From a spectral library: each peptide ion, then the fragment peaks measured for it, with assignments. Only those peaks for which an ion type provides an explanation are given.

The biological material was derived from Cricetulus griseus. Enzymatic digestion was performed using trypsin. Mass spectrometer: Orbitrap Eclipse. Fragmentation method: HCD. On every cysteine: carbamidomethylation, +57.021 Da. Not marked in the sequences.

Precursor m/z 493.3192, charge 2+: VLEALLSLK
886.561 : 278 [y(8)]
773.477 : 999 [y(7)]
755.466 : 96 [y(7)-H2O]
644.435 : 299 [y(6)]
573.398 : 97 [y(5)]
460.314 : 101 [y(4)]
443.785 : 30 [y(8)^2+]
427.256 : 31 [internal LEAL]
347.230 : 169 [y(3)]
342.203 : 40 [b(3)]
314.172 : 71 [internal LEA]
260.197 : 37 [y(2)]
243.134 : 59 [internal LE]
215.139 : 58 [internal LE-CO]
213.160 : 333 [b(2)]
201.124 : 128 [internal LS]
185.165 : 778 [a(2)]
183.113 : 50 [internal LS-H2O]
173.129 : 75 [internal LS-CO]
147.113 : 59 [y(1)]
129.102 : 37 [y(1)-H2O]
How sure: 99%

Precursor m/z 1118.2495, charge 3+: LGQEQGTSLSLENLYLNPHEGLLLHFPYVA
1882.985 : 226 [y(16)]
1719.921 : 261 [y(15)]
1606.838 : 370 [y(14)]
1492.795 : 969 [y(13)]
1399.734 : 710 [y(25)^2+ M+1]
1399.232 : 369 [y(25)^2+]
1396.742 : 192 [y(12) M+1]
1395.742 : 191 [y(12)]
1390.724 : 171 [y(25)-NH3^2+]
1370.715 : 175 [y(24)^2+]
1320.699 : 426 [y(23)^2+ M+1]
1320.199 : 188 [y(23)^2+]
1276.678 : 244 [y(22)^2+]
1258.683 : 204 [y(11)]
1220.642 : 616 [y(21)^2+ M+1]
1220.141 : 372 [y(21)^2+]
1129.640 : 239 [y(10)]
1120.083 : 175 [y(19)^2+]
896.449 : 168 [b(9)-H2O]
746.902 : 268 [y(13)^2+]
733.368 : 322 [y(6)]
596.309 : 478 [y(5)]
556.274 : 325 [b(5)]
539.248 : 189 [b(5)-NH3]
449.240 : 999 [y(4)]
428.214 : 560 [b(4)]
410.204 : 170 [b(4)-H2O]
360.192 : 461 [internal PYV]
315.130 : 315 [internal GQE]
299.172 : 721 [b(3)]
261.123 : 712 [internal PY]
258.109 : 359 [internal QE]
233.129 : 308 [internal PY-CO]
186.087 : 247 [internal GQ]
How sure: 99%